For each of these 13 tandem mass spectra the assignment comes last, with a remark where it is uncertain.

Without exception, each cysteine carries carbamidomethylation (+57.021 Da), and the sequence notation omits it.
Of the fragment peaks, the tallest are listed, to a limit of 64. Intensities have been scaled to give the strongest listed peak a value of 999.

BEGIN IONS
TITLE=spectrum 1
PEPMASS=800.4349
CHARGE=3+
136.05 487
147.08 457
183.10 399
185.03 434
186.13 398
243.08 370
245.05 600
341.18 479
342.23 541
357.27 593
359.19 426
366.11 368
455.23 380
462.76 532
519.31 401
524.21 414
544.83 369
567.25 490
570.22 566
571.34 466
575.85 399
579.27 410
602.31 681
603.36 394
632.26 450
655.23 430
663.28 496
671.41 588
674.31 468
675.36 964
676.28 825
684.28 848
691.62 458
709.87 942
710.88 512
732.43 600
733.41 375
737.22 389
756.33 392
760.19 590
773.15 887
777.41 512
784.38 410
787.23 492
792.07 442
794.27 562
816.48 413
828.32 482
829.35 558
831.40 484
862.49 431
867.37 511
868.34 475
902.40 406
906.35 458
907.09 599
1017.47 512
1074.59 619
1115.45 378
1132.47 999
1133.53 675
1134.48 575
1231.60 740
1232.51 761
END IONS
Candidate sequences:
#1 RYPGKPINQIVDDAVNQTLTR at M+1 - probable, 85%
Peak annotations: imm. Y at 136.05, y10++ at 567.25, b5 at 602.31, b12++ at 691.62, y6 at 732.43, b14++ at 784.38, y7 at 831.40, y8 at 902.40, y9 at 1017.47, y10 at 1132.47, y10 isotope at 1133.53, y11 at 1231.60

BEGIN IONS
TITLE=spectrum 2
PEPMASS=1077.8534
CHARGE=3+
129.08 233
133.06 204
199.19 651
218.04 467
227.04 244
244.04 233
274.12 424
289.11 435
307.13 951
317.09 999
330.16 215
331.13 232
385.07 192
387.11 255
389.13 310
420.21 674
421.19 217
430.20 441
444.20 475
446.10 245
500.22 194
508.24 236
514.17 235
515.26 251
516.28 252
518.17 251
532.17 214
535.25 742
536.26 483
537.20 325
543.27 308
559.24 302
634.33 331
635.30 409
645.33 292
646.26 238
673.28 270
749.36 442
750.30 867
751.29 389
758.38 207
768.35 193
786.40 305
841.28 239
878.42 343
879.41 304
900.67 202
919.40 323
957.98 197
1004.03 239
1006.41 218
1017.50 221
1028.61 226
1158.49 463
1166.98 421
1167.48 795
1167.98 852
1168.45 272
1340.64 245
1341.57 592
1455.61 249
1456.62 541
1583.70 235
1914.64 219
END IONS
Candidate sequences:
#1 LICGVEGGIPGFSFVDKN[Deamidated]GNYSGIDVDICK - likely, 80%
#2 LICGVEGGIPGFSFVDKNGN[Deamidated]YSGIDVDICK - unlikely, 15%
Peak annotations (best match): y1-H2O at 129.08, a2 at 199.19, b2 at 227.04, y2-H2O at 289.11, y2 at 307.13, b3 at 387.11, y3 at 420.21, y3 isotope at 421.19, b4 at 444.20, a5 at 515.26, y4-NH3 at 518.17, y4 at 535.25, b5 at 543.27, y5 at 634.33, y6 at 749.36, a8 or b15-H2O++ at 758.38, b8-H2O at 768.35, b8 at 786.40, y8 at 919.40, y9 at 1006.41, y21++ at 1167.48, y12 at 1340.64, y13 at 1455.61, y14 at 1583.70

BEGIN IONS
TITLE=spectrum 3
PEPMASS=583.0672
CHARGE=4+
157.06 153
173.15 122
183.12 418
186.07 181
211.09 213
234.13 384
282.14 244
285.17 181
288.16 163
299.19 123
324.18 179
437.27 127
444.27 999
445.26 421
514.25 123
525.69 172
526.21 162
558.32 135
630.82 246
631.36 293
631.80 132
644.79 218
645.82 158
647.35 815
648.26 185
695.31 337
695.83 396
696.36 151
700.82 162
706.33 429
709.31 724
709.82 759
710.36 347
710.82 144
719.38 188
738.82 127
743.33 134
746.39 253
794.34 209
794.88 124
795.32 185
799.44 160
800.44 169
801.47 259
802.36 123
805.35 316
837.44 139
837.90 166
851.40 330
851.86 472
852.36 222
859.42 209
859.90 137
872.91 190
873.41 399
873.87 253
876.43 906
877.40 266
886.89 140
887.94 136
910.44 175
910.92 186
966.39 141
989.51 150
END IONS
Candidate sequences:
#1 VGQLITSGVNAPLEIGNALPLSK and a calcium ion in place of two protons (+37.947 Da), position not fixed by the fragments - possible, 40%
Peak annotations: b2 at 157.06, y2 at 234.13, b3 at 285.17, y4 at 444.27, b14++ at 709.82, b16++ at 794.34, y8 at 799.44, b9-H2O at 837.44, b17++ at 851.86, y17++ at 859.42, b18++ at 886.89, y18++ at 910.44, y19++ at 966.39

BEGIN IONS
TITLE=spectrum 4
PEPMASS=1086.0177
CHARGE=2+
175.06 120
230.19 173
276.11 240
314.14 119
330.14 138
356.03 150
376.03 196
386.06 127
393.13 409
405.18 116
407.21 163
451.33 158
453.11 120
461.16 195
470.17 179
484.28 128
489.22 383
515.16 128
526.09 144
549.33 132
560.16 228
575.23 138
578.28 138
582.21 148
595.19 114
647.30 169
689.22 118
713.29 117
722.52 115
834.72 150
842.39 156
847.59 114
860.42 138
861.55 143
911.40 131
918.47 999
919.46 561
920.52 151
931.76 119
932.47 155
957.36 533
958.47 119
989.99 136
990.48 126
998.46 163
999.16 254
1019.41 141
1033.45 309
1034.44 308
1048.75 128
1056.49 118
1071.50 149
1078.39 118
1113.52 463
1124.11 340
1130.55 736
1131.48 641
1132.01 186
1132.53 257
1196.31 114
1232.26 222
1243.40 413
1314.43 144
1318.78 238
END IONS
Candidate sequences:
#1 QTYIAEFSTPN[Deamidated]GSQQIETR - probable, 95%
Peak annotations: y1 at 175.06, b2 at 230.19, y2 at 276.11, b3 at 393.13, y3 at 405.18, b4-NH3 at 489.22, a5 at 549.33, b6-NH3 at 689.22, y7 at 861.55, y8 at 918.47, y8 isotope at 919.46, y9 at 1033.45, y10-NH3 at 1113.52, y10 at 1130.55, y10 isotope at 1131.48, y12 at 1318.78

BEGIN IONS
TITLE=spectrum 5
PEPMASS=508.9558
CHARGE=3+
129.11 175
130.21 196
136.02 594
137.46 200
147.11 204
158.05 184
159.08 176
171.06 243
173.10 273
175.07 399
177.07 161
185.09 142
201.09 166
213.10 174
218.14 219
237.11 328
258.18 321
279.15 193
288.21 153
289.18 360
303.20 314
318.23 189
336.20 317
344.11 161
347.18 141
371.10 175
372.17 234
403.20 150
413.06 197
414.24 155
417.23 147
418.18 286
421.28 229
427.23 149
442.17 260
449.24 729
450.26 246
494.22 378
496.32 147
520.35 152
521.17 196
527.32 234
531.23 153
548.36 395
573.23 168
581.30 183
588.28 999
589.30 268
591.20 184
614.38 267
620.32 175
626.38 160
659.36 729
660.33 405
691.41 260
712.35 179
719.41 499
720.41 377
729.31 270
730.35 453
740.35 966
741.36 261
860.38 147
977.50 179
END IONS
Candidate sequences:
#1 HVVIVGGGFAGLEAAK - confident, 99%
Peak annotations: y1-H2O at 129.11, y1 at 147.11, y2-NH3 at 201.09, y2 at 218.14, b2 at 237.11, y3 at 289.18, b6++ at 303.20, b3 at 336.20, y4 at 418.18, a4 at 421.28, b4 at 449.24, b4 isotope at 450.26, a5 at 520.35, y5 at 531.23, b5 at 548.36, y6 at 588.28, y6 isotope at 589.30, y7 at 659.36, y7 isotope at 660.33, b8 at 719.41, y11 at 977.50

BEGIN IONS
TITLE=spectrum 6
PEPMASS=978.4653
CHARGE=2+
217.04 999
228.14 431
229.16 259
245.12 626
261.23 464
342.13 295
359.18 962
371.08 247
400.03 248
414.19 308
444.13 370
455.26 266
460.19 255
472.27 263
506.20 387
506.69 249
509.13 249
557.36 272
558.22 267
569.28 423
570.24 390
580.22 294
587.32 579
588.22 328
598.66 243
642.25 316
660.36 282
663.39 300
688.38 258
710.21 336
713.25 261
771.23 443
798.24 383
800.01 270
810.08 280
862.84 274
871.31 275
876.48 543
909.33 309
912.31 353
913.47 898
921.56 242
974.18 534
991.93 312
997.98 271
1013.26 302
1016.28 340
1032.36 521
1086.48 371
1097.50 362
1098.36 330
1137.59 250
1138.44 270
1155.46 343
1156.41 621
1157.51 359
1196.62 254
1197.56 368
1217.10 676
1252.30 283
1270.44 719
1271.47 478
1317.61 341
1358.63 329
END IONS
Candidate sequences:
#1 ITPFNLDGSVNYEETEK - confident, 99%
Peak annotations: y4 at 506.20, y8++ at 506.69, y6 at 798.24, y15++ at 871.31, y7 at 912.31, y10-NH3 at 1138.44, y10 at 1155.46, y11 at 1270.44, y11 isotope at 1271.47

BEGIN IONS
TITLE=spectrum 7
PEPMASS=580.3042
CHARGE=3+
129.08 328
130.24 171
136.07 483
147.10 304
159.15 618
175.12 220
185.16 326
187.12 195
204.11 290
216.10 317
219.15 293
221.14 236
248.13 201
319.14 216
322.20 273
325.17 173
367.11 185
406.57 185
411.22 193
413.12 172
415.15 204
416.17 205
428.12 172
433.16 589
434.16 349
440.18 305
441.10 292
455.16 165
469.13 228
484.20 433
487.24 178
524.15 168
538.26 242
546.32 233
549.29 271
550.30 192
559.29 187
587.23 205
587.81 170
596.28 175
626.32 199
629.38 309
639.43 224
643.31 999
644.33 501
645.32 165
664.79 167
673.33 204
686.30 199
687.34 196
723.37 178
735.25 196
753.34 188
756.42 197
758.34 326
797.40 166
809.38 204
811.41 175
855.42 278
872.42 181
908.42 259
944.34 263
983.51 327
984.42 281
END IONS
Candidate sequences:
#1 SVLTHTSEQIPINN[Deamidated]GK - confident, 98%
Peak annotations: y1-H2O at 129.08, y1 at 147.10, a2 at 159.15, b2 at 187.12, y2 at 204.11, y3 at 319.14, y6++ at 322.20, y4-H2O at 415.15, y4-NH3 at 416.17, b8++ at 428.12, y4 at 433.16, b5 at 538.26, y5 at 546.32, y6-NH3 at 626.32, b6 at 639.43, y6 at 643.31, y6 isotope at 644.33, y7 at 756.42, b15++ at 797.40, b8 at 855.42, b9 at 983.51

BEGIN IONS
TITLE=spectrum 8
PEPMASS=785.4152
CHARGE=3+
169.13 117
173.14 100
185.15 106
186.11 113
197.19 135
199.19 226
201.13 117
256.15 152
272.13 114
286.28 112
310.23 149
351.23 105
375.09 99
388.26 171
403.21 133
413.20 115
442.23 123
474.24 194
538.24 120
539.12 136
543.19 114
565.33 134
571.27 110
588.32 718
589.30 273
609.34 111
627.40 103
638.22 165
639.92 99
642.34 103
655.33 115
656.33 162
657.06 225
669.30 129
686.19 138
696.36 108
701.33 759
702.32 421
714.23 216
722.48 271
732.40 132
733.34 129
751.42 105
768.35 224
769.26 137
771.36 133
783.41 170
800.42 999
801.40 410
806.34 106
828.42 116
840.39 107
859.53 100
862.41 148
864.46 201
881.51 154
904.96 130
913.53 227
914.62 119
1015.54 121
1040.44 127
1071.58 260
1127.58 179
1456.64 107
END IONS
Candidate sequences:
#1 VSTGNPVIIN[Deamidated]GTEGTIVLNANNR - probable, 85%
Peak annotations: b2-H2O at 169.13, y2-NH3 at 272.13, y6++ at 351.23, y3 at 403.21, b5-NH3 at 442.23, y4 at 474.24, b6-H2O at 538.24, y5-NH3 at 571.27, y5 at 588.32, y5 isotope at 589.30, b13++ or y12-H2O++ at 642.34, b7 at 655.33, y6 at 701.33, y6 isotope at 702.32, b8-NH3 at 751.42, b8 at 768.35, b8 isotope at 769.26, y7-NH3 at 783.41, y7 at 800.42, y7 isotope at 801.40, b9-NH3 at 864.46, b9 at 881.51, y8 at 913.53, y8 isotope at 914.62, y10 at 1071.58

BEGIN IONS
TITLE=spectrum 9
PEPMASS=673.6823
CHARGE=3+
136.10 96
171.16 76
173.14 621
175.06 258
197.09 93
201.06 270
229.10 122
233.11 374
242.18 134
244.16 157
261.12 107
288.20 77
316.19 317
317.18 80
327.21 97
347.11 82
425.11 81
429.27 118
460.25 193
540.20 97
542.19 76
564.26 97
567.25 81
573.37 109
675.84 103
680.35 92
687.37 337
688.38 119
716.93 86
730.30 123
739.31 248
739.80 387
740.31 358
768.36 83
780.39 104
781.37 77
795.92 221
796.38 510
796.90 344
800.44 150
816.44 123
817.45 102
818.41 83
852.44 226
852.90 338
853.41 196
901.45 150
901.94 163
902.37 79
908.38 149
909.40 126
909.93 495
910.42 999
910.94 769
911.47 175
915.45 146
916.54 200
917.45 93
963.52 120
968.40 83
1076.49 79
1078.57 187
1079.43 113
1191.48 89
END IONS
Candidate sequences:
#1 TVDLIESQPVVENLIGDR + a sodium ion in place of a proton (+21.982 Da) (site open) - probable, 90%
Peak annotations: a2 at 173.14, y1 at 175.06, b2 at 201.06, a3 at 288.20, b3 at 316.19, y3 at 347.11, b4 at 429.27, y4 at 460.25, b5 at 542.19, y5 at 573.37, y6 at 687.37, y6 isotope at 688.38, y13++ at 739.80, b7 at 780.39, y14++ at 796.38, y7 at 816.44, y15++ at 852.90, b8 at 908.38, y16++ at 910.42, y8 at 915.45, a10 at 1076.49

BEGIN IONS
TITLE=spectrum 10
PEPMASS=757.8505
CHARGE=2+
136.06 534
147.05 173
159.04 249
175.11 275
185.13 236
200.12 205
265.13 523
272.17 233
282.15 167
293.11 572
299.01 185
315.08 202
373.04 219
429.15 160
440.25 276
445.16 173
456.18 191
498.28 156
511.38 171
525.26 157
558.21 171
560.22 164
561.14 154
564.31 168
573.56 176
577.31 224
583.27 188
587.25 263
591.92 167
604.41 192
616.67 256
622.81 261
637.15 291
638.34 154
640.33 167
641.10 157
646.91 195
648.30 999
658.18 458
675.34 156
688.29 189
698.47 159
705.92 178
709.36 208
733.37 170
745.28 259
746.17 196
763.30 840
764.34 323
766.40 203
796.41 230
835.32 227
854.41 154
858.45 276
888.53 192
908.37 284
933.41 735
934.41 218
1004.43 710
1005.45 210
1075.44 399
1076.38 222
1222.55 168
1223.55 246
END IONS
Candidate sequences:
#1 YEFAAGLN[Deamidated]ACLER - confident, 99%
Peak annotations: y1 at 175.11, a2 at 265.13, b2 at 293.11, b3 at 440.25, y4-NH3 at 560.22, b5-H2O at 564.31, y4 at 577.31, y5 at 648.30, y6-H2O at 745.28, y6 at 763.30, y6 isotope at 764.34, y8 at 933.41, y8 isotope at 934.41, y9 at 1004.43, y9 isotope at 1005.45, y10 at 1075.44, y10 isotope at 1076.38, y11 at 1222.55

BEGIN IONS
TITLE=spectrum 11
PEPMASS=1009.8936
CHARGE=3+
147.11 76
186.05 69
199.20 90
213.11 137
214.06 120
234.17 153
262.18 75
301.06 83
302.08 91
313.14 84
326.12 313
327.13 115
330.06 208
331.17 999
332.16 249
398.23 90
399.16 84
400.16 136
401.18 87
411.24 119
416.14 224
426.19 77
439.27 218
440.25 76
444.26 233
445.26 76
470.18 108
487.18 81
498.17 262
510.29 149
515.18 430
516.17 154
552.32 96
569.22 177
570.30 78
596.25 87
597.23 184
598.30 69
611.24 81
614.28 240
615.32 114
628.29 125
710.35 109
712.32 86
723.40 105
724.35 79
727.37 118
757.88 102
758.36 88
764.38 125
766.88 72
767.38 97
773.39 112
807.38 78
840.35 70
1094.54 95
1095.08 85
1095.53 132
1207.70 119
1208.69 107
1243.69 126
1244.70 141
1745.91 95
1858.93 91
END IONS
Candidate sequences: unknown

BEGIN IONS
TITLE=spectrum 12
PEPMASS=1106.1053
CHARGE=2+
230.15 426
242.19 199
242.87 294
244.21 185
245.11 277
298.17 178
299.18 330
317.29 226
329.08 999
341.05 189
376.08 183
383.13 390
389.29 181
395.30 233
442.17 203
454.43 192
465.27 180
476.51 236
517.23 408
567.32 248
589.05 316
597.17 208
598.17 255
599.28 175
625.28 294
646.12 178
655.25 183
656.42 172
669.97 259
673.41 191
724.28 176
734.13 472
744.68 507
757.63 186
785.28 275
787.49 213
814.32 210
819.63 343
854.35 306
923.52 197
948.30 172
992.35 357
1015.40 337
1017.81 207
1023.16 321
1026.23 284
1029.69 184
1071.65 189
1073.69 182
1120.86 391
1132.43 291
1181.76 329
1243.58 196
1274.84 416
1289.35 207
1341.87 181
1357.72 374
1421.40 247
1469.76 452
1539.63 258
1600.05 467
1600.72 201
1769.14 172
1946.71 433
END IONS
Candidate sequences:
#1 DNVIGLEIIEVVEQAAIASAR at M+1 - likely, 70%
Peak annotations: b2 at 230.15, b3 at 329.08, b4 at 442.17, y5 at 517.23, y13-H2O++ at 669.97, b7-NH3 at 724.28, y8 at 787.49, b8 at 854.35, y10 at 1015.40, y12 at 1243.58, y14 at 1469.76

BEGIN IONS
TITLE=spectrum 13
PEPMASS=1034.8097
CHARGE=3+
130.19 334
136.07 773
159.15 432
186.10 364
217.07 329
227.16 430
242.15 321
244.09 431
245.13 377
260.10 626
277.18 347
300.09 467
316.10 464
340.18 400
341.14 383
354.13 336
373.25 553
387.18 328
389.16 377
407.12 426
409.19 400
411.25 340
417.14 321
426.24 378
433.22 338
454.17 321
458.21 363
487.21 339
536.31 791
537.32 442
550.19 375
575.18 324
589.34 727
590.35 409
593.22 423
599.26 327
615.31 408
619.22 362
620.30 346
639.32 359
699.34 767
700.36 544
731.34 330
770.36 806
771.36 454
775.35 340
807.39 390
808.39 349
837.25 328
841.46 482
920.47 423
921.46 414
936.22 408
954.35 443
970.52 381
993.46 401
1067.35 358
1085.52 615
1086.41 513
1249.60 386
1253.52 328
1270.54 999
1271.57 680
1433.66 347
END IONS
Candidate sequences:
#1 EGMASYSEVLWTANEYGQDEAAYYLLK at M+1 - confident, 99%
Peak annotations: imm. Y at 136.07, imm. W at 159.15, y2-H2O at 242.15, y2 at 260.10, b3-H2O at 300.09, y3 at 373.25, b4 at 389.16, y4 at 536.31, y5 at 699.34, y6 at 770.36, y6 isotope at 771.36, b8-H2O at 837.25, y7 at 841.46, b9 at 954.35, y8 at 970.52, b10 at 1067.35, y9 at 1085.52, y9 isotope at 1086.41, b11 at 1253.52, y11 at 1270.54, y11 isotope at 1271.57, y12 at 1433.66

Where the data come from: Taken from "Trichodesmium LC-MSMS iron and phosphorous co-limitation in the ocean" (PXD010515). Origin (species): Trichodesmium erythraeum IMS101. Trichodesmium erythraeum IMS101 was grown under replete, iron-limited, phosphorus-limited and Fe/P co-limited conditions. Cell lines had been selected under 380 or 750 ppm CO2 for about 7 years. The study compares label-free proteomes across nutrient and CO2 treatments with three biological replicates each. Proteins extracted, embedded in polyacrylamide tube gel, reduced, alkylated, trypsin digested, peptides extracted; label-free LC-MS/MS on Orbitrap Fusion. Experimental condition: strain: IMS101. Digest: trypsin. Data were collected on Orbitrap Fusion. MS2 resolution: low (0.5 m/z tolerance).